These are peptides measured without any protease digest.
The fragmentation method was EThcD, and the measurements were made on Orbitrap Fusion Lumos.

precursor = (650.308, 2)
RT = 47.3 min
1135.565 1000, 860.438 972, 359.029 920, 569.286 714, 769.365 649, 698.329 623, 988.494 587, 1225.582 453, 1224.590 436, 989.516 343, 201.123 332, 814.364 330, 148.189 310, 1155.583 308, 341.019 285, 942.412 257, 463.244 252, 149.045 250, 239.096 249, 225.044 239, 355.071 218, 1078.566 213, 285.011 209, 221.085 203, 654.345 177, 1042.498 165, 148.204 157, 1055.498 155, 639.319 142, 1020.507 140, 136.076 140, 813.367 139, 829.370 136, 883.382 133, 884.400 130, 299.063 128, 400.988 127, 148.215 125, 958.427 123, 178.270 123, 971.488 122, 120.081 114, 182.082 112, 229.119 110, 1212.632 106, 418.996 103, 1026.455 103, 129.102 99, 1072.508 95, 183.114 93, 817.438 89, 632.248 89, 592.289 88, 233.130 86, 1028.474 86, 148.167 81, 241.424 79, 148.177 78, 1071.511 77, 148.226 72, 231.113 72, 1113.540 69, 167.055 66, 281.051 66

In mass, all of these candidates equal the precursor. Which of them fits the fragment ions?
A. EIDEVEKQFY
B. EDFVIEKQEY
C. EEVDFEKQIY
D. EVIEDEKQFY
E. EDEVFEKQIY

(D)

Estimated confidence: 99%
Ion assignments: 1135.565 c9, 860.438 c7, 569.286 z4, 698.329 z5, 988.494 c8, 201.123 a2, 814.364 z6+H, 942.412 z7, 1055.498 z8, 136.076 immonium Y, 813.367 z6, 829.370 y6, 958.427 y7, 971.488 b8, 120.081 immonium F, 182.082 y1, 229.119 b2, 1072.508 y8 isotope, 1071.511 y8